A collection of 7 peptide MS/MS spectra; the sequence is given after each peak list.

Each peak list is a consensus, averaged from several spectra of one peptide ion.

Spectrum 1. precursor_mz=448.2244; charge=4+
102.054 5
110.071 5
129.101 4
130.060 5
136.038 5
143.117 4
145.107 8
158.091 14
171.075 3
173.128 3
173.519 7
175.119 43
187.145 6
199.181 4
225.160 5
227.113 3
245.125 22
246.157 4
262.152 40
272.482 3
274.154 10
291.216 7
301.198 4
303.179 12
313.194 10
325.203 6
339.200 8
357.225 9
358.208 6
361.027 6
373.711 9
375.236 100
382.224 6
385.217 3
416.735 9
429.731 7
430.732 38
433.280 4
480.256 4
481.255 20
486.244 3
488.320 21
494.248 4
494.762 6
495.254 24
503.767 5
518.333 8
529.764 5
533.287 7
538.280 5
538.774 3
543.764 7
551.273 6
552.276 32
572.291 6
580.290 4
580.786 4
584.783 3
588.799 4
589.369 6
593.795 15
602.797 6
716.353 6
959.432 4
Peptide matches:
  (itraq4)-EMK(itraq4)S(ph)NENTIISR (high)
Elemental formula: C65[13C]6H125N20[15N]2O27PS; Intensity explained: 62%
Ions assigned: [(102.054, "immonium E"), (145.107, "tag ion"), (158.091, "y1-NH3"), (175.119, "y1"), (245.125, "y2-NH3"), (246.157, "a1"), (262.152, "y2"), (274.154, "b1"), (339.200, "b3²⁺"), (357.225, "y3-H2O"), (358.208, "y3-NH3"), (373.711, "b4-H3PO4²⁺"), (375.236, "y3"), (416.735, "y7²⁺"), (430.732, "b5-H3PO4²⁺"), (488.320, "y4"), (495.254, "b6-H3PO4²⁺"), (552.276, "b7-H3PO4²⁺"), (589.369, "y5"), (602.797, "b8-H3PO4²⁺")]

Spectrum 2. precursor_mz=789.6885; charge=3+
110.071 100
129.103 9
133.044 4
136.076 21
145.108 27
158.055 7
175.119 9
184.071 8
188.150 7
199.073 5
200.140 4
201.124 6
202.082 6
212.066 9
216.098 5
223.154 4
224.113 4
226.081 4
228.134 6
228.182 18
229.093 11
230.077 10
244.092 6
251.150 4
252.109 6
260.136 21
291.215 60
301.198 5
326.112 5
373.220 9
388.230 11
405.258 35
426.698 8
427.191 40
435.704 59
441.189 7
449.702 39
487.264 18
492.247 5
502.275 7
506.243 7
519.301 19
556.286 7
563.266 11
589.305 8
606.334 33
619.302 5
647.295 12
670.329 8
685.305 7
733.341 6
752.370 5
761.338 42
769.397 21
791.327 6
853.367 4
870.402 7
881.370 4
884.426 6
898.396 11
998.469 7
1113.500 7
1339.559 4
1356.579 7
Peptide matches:
  (itraq4)-DLNC(cam)NHLNEDNDYSNNK(itraq4) (high)
Elemental formula: C90[13C]6H147N29[15N]2O37S; Intensity explained: 76%
Ions assigned: [(110.071, "immonium H"), (133.044, "immonium C(cam)"), (136.076, "immonium Y"), (145.108, "tag ion"), (184.071, "internal-SN-H2O"), (200.140, "internal-LN-CO"), (202.082, "internal-SN"), (216.098, "internal-NE-CO"), (223.154, "internal-HL-CO"), (224.113, "internal-NH-CO"), (226.081, "internal-NE-H2O"), (228.134, "internal-LN"), (229.093, "internal-NN"), (230.077, "internal-DN"), (244.092, "internal-NE"), (251.150, "internal-HL"), (252.109, "internal-NH"), (260.136, "b1"), (291.215, "y1"), (373.220, "b2"), (388.230, "y2-NH3"), (405.258, "y2"), (441.189, "b6-NH3²⁺"), (449.702, "b6²⁺"), (487.264, "b3"), (502.275, "y3-NH3"), (506.243, "b7²⁺"), (519.301, "y3"), (563.266, "b8²⁺"), (589.305, "y4-NH3"), (606.334, "y4"), (619.302, "a4"), (647.295, "b4"), (685.305, "b10²⁺"), (733.341, "a5"), (752.370, "y5-NH3"), (761.338, "b5"), (769.397, "y5"), (791.327, "b12-NH3²⁺"), (870.402, "a6"), (881.370, "b13²⁺"), (884.426, "y6"), (898.396, "b6"), (998.469, "y7"), (1113.500, "y8"), (1339.559, "y10-NH3"), (1356.579, "y10")]

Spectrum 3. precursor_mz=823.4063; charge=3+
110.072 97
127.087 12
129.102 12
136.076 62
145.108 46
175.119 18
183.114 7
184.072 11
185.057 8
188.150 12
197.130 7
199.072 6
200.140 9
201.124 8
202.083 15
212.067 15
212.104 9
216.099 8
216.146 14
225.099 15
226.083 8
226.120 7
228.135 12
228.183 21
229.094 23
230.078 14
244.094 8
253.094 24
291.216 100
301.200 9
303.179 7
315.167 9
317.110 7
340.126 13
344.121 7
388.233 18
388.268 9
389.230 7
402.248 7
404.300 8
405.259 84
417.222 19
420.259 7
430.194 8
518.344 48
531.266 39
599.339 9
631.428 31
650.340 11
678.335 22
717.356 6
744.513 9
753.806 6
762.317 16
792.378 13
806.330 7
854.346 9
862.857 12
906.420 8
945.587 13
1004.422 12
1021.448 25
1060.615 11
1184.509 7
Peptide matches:
  (itraq4)-ASNNFNNDYSHDSNLLINK(itraq4) (high)
Elemental formula: C100[13C]6H162N30[15N]2O36; Intensity explained: 82%
Ions assigned: [(110.072, "immonium H"), (136.076, "immonium Y"), (145.108, "tag ion"), (184.072, "internal-SN-H2O"), (188.150, "a1"), (200.140, "internal-NL-CO"), (202.083, "internal-SN"), (216.146, "b1"), (225.099, "internal-SH"), (228.135, "internal-NL"), (229.094, "internal-NN"), (230.078, "internal-ND"), (253.094, "internal-HD"), (291.216, "y1"), (303.179, "b2"), (315.167, "internal-SNL"), (317.110, "internal-DSN"), (340.126, "internal-SHD"), (344.121, "internal-NND"), (388.233, "y2-NH3"), (389.230, "a3"), (405.259, "y2"), (417.222, "b3"), (430.194, "internal-DSNL"), (518.344, "y3"), (531.266, "b4"), (599.339, "y9²⁺"), (631.428, "y4"), (650.340, "a5"), (678.335, "b5"), (744.513, "y5"), (753.806, "b12-NH3²⁺"), (762.317, "b12²⁺"), (792.378, "b6"), (854.346, "b14-NH3²⁺"), (862.857, "b14²⁺"), (906.420, "b7"), (945.587, "y7"), (1004.422, "b8-NH3"), (1021.448, "b8"), (1060.615, "y8"), (1184.509, "b9")]

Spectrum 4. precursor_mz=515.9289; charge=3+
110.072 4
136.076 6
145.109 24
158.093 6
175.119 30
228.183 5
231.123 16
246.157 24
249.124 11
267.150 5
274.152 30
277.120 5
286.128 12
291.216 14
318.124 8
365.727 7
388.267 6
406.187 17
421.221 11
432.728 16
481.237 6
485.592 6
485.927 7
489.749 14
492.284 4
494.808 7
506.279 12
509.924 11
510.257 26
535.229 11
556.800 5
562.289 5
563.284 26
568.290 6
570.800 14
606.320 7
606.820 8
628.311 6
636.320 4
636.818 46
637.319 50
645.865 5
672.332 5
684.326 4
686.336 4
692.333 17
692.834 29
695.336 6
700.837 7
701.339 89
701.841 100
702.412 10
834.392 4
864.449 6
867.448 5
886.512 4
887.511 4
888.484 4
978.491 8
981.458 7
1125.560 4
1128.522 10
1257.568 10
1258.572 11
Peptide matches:
  (itraq4)-EFFNGK(itraq4)EAC(cam)R (high)
Elemental formula: C62[13C]6H104N18[15N]2O19S; Intensity explained: 49%
Ions assigned: [(145.109, "tag ion"), (158.093, "y1-NH3"), (175.119, "y1"), (246.157, "a1"), (274.152, "b1"), (318.124, "y2-NH3"), (406.187, "y3"), (421.221, "b2"), (432.728, "y6²⁺"), (481.237, "y7-NH3²⁺"), (489.749, "y7²⁺"), (506.279, "b6²⁺"), (509.924, "p-H2O³⁺"), (510.257, "p-NH3³⁺"), (535.229, "y4"), (562.289, "b7-NH3²⁺"), (563.284, "y8²⁺"), (568.290, "b3"), (570.800, "b7²⁺"), (606.320, "b8²⁺"), (606.820, "b8²⁺ iso1"), (628.311, "y9-NH3²⁺"), (636.818, "y9²⁺"), (637.319, "y9²⁺ iso1"), (686.336, "b9²⁺"), (864.449, "y6"), (978.491, "y7"), (1125.560, "y8")]

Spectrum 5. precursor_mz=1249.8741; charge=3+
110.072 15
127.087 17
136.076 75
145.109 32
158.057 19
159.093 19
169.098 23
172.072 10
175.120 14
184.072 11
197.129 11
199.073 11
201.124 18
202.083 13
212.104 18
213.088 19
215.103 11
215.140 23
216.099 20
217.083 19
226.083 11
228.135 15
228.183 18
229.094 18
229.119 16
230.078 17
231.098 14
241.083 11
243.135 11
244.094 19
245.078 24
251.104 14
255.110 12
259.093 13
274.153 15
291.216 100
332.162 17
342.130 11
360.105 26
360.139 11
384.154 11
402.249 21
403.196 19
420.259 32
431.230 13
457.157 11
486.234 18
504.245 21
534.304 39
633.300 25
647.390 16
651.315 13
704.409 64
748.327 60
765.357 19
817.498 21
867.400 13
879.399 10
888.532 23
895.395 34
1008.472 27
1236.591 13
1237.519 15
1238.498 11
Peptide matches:
  (itraq4)-EETFNNENDIEGNT(ph)EEIVDT(ph)FDALGLNEK(itraq4) (high)
Elemental formula: C147[13C]6H237N37[15N]2O66P2; Intensity explained: 61%
Ions assigned: [(145.109, "tag ion"), (172.072, "internal-GN"), (201.124, "internal-DI-CO"), (202.083, "internal-ND-CO"), (213.088, "internal-ET-H2O"), (215.103, "internal-VD"), (215.140, "internal-IE-CO"), (216.099, "internal-NE-CO"), (226.083, "internal-NE-H2O"), (228.135, "internal-LN"), (229.094, "internal-NN"), (229.119, "internal-DI"), (230.078, "internal-ND"), (231.098, "internal-ET"), (241.083, "internal-EE-H2O"), (243.135, "internal-IE"), (244.094, "internal-NE"), (259.093, "internal-EE"), (274.153, "b1"), (291.216, "y1"), (402.249, "y2-H2O"), (403.196, "b2"), (420.259, "y2"), (486.234, "b3-H2O"), (504.245, "b3"), (534.304, "y3"), (633.300, "b4-H2O"), (647.390, "y4"), (651.315, "b4"), (704.409, "y5"), (748.327, "b5-NH3"), (765.357, "b5"), (817.498, "y6"), (879.399, "b6"), (888.532, "y7"), (1237.519, "b9")]

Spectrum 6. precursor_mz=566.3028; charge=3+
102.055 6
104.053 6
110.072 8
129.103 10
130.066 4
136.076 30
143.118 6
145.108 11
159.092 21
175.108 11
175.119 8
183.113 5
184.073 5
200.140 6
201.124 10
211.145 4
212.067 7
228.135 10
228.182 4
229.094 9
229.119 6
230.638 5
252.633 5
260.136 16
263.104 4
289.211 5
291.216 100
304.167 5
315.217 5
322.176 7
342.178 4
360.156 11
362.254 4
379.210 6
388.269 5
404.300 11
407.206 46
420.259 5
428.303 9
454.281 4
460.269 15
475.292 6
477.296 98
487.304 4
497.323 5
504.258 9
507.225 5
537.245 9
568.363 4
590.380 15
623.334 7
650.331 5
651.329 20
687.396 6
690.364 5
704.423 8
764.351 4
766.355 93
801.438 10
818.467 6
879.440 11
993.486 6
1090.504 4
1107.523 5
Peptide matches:
  (itraq4)-DFPFDINNLWK(itraq4) (high)
Elemental formula: C76[13C]6H117N17[15N]2O20; Intensity explained: 73%
Ions assigned: [(145.108, "tag ion"), (159.092, "immonium W"), (200.140, "internal-IN-CO"), (201.124, "internal-DI-CO"), (228.135, "internal-IN"), (229.094, "internal-NN"), (229.119, "internal-DI"), (230.638, "y2-NH3²⁺"), (260.136, "b1"), (263.104, "internal-FD"), (291.216, "y1"), (342.178, "internal-INN"), (360.156, "internal-PFD"), (379.210, "a2"), (407.206, "b2"), (460.269, "y2-NH3"), (477.296, "y2"), (504.258, "b3"), (507.225, "internal-FPFD"), (590.380, "y3"), (623.334, "a4"), (651.329, "b4"), (687.396, "y4-NH3"), (704.423, "y4"), (766.355, "b5"), (801.438, "y5-NH3"), (818.467, "y5"), (879.440, "b6"), (993.486, "b7"), (1090.504, "b8-NH3"), (1107.523, "b8")]

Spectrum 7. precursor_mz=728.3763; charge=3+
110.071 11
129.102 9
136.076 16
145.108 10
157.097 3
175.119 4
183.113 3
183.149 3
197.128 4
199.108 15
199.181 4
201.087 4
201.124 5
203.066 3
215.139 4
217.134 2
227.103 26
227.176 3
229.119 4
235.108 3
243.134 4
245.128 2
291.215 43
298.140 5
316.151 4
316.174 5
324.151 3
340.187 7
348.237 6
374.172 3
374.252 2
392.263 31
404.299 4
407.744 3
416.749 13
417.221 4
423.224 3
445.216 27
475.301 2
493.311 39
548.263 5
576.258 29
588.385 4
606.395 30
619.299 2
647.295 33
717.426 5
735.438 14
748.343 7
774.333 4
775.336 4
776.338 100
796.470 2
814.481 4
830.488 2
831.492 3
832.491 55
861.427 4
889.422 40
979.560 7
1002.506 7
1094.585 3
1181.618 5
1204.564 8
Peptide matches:
  (itraq4)-GNEMAEILSDFPELTTK(itraq4) (high)
Elemental formula: C90[13C]6H155N21[15N]2O32S; Intensity explained: 88%
Ions assigned: [(145.108, "tag ion"), (183.113, "internal-LS-H2O"), (197.128, "internal-LT-H2O"), (199.108, "internal-PE-CO"), (199.181, "internal-IL-CO"), (201.087, "internal-AE"), (201.124, "internal-LS"), (203.066, "internal-SD"), (215.139, "internal-LT"), (217.134, "internal-FP-CO"), (227.103, "internal-PE"), (227.176, "internal-IL"), (243.134, "internal-EI"), (245.128, "internal-FP"), (291.215, "y1"), (298.140, "internal-LSD-H2O"), (316.151, "internal-LSD"), (316.174, "b2"), (340.187, "internal-PEL"), (374.172, "internal-FPE"), (374.252, "y2-H2O"), (392.263, "y2"), (407.744, "y6-H2O²⁺"), (416.749, "y6²⁺"), (417.221, "a3"), (445.216, "b3"), (475.301, "y3-H2O"), (493.311, "y3"), (548.263, "a4"), (576.258, "b4"), (588.385, "y4-H2O"), (606.395, "y4"), (619.299, "a5"), (647.295, "b5"), (717.426, "y5-H2O"), (735.438, "y5"), (748.343, "a6"), (776.338, "b6"), (814.481, "y6-H2O"), (832.491, "y6"), (861.427, "a7"), (889.422, "b7"), (979.560, "y7"), (1002.506, "b8"), (1094.585, "y8"), (1181.618, "y9"), (1204.564, "b10")]

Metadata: Sample organism: Plasmodium falciparum. Fragmented using HCD.